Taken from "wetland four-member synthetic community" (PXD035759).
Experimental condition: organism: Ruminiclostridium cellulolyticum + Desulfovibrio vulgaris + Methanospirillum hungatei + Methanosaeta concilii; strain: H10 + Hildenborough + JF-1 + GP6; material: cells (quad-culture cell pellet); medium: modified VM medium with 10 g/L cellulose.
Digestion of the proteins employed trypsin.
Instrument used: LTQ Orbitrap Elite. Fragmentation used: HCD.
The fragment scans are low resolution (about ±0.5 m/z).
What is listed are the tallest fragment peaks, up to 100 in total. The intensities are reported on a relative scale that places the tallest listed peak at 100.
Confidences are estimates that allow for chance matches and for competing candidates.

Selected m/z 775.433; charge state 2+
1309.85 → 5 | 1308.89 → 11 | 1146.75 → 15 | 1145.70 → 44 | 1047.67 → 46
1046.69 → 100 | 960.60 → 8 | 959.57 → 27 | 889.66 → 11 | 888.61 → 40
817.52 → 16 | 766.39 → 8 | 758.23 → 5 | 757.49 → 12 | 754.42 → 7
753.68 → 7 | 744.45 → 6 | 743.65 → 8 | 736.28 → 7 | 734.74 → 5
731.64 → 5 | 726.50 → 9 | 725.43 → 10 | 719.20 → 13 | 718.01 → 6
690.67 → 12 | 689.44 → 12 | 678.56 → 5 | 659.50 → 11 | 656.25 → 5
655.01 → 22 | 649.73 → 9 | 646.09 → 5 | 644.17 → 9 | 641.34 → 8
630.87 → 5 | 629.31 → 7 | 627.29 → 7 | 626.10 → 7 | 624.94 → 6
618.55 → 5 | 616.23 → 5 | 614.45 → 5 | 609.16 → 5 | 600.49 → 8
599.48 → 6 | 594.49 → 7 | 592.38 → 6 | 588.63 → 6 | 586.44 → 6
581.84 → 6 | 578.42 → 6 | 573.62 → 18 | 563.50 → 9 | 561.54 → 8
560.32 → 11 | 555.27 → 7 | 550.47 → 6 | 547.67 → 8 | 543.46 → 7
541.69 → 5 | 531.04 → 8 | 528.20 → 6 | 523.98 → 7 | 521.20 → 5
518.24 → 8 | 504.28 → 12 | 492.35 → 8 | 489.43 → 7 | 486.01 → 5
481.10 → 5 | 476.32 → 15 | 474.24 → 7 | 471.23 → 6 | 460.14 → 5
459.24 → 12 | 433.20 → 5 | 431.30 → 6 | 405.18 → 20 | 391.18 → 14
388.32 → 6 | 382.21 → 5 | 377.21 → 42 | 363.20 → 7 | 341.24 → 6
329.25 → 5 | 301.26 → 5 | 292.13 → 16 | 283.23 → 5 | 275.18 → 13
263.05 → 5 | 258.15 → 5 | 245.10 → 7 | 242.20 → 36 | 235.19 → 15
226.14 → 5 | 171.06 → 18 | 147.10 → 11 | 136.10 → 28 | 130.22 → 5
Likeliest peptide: LGAYVSAAQEATIKK
Confidence: very high
Modifications: none | Share of listed intensity explained: 54% | Bonds covered: 14 of 14 | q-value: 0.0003 | From protein: Large ribosomal subunit protein bL35 (rpmI, B8I168) | Position in protein: 46-60 | Protein's organism: Ruminiclostridium cellulolyticum | Precursor neutral mass: 1548.851 Da
Matched peaks: Imm-Y (136.10), y1 (147.10), b2 (171.06), b3 (242.20), y2-NH3 (258.15), y2 (275.18), a4 (377.21), y3 (388.32), b4 (405.18), a5 (476.32), y4 (489.43), b5 (504.28), y5-NH3 (543.46), y5 (560.32), y11^2+ (573.62), y12^2+ (655.01), y6 (689.44), y14^2+ (719.20), y7 (817.52), y8 (888.61), y8 13C (889.66), y9 (959.57), y9 13C (960.60), y10 (1046.69), y10 13C (1047.67), y11 (1145.70), y11 13C (1146.75)